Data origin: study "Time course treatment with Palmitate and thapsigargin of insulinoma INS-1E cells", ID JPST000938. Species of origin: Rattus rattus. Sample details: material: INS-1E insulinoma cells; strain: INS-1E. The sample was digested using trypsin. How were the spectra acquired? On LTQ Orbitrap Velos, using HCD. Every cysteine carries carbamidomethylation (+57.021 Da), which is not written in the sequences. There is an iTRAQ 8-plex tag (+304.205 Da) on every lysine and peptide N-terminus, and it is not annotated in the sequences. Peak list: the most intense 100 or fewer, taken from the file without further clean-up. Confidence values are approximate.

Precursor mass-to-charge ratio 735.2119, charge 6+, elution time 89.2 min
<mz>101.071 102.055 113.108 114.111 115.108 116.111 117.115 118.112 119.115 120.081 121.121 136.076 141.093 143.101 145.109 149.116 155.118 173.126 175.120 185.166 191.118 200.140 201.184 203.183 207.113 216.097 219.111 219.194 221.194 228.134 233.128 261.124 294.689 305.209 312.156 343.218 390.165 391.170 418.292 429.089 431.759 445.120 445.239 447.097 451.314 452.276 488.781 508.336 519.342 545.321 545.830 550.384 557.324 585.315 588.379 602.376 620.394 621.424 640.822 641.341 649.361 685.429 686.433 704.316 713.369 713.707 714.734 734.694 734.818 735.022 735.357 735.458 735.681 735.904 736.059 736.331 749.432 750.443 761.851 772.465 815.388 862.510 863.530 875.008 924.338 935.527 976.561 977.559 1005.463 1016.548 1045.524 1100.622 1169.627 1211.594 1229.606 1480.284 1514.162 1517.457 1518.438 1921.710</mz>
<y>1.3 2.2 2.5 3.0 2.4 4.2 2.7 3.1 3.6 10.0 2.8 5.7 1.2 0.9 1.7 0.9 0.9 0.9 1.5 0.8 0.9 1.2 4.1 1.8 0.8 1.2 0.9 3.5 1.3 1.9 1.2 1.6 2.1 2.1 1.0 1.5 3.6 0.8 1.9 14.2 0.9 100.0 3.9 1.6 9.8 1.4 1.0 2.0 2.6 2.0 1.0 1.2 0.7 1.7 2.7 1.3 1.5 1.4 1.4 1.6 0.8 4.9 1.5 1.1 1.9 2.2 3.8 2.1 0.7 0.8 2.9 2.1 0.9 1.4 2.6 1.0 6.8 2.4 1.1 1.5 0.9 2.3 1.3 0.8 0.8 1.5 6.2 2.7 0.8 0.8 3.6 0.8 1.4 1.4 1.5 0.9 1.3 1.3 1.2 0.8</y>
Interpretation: TLTEINIAFLPYESQVYSLDSADSFQSFYSPHK
Est. probability: 0.90
Modified residues: only the fixed ones
Elemental formula: C189[13C]14H301N45[15N]2O62
Calculated monoisotopic mass: 4405.2256 Da
Mass error: +0.5 ppm
Bond coverage: 11 of 32
Peak labels:
ion	m/z
y1	451.314
b4	749.432
b6	976.561
immonium Y	136.076
y3	685.429
reporter	116.111
int PYE	390.165
reporter	119.115
reporter	118.112
reporter	114.111
reporter	121.121
reporter	117.115
y2	588.379
b6 M+1	977.559
b2	519.342
reporter	113.108
b4 M+1	750.443
reporter	115.108
b5	862.510
immonium E	102.055
tag ion	305.209
y2++	294.689
y7++	585.315
y4	772.465
y5	935.527
y3 M+1	686.433
y3++	343.218
b3	620.394
y7	1169.627
y8-NH3++	640.822
immonium Q	101.071
b3-H2O	602.376
int PYESQV	704.316
y11-NH3++	815.388
int PYE M+1	391.170